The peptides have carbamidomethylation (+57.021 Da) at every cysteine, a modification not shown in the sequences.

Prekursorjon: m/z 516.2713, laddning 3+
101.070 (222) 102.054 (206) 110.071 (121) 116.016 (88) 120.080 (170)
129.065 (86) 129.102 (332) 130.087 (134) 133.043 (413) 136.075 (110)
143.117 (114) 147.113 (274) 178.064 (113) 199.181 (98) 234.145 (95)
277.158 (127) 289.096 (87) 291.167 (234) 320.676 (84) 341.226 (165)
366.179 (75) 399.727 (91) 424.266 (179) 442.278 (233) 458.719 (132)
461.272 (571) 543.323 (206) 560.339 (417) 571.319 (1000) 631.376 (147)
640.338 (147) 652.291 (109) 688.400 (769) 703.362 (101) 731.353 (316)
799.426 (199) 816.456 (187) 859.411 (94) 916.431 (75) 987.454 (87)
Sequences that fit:
- RALTECQGAVGLGSK: 99%
PTMs: only the fixed ones
Formula: C63H111N21O22S
Monoisotopic mass: 1545.7933 Da
Precursor error: -0.8 ppm
Explained intensity: 84%
Bonds covered: 11 of 14
Taxon: Homo sapiens
Residues the ladder does not order: R1-L3, G11-L12
What each peak is:
  147.113 y1
  234.145 y2
  291.167 y3
  461.272 y5
  560.339 y6
  631.376 y7
  688.400 y8
  816.456 y9
  341.226 b3
  442.278 b4
  571.319 b5
  731.353 b6
  366.179 b6++
  859.411 b7
  916.431 b8
  458.719 b8++
  129.102 y1-H2O
  130.087 y1-NH3
  799.426 y9-NH3
  399.727 y9-H2O++
  424.266 b4-H2O
  277.158 b5-H2O++
  543.323 a5
  129.065 int. GA
  289.096 int. CQ
  101.070 imm Q
  102.054 imm E
  133.043 imm C(cam)

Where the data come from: Sampled organism(s): Homo sapiens. Proteins were subjected to digestion with trypsin. MS2 fragmentation method: HCD.